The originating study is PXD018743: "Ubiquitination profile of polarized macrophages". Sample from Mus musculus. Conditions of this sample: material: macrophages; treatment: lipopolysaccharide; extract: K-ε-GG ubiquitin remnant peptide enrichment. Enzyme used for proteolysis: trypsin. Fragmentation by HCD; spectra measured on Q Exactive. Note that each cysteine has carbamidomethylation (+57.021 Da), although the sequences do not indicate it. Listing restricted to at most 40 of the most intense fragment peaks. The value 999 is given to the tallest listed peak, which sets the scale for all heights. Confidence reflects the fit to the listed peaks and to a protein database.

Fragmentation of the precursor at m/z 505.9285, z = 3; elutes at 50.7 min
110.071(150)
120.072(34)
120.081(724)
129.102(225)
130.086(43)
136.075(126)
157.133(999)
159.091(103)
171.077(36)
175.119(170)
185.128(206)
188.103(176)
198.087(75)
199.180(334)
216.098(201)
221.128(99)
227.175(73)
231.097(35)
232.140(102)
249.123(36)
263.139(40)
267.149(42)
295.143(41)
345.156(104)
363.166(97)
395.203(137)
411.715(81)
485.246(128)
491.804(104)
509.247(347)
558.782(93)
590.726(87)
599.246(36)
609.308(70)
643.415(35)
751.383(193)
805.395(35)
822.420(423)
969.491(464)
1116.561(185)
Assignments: y(1) 175.119; y(3) 395.203; y(4) 509.247; y(5) 751.383; y(6) 822.420; y(6)++ 411.715; y(7) 969.491; y(7)++ 485.246; y(8) 1116.561; y(8)++ 558.782; y(9)++ 609.308; b(2) 185.128; y(6)-NH3 805.395; a(2) 157.133; internal-NT-CO 188.103; internal-NT-H2O 198.087; internal-NT 216.098; internal-TF-CO 221.128; internal-TF 249.123; internal-FF-CO 267.149; internal-FF 295.143; internal-NTF-H2O 345.156; internal-NTF 363.166; F immonium 120.081; Y immonium 136.075
Rank 1: AINTFFAK(gg)NGYR
Estimated probability: 99%
Mass error: +0.4 ppm | Backbone bonds with an ion: 9 of 11 | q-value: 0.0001 | Source protein: La-related protein 4 (Larp4, Q8BWW4) | Protein's organism: Mus musculus | Measured neutral mass: 1514.764 Da | Stretches of unproven order: A1-I2, G10-Y11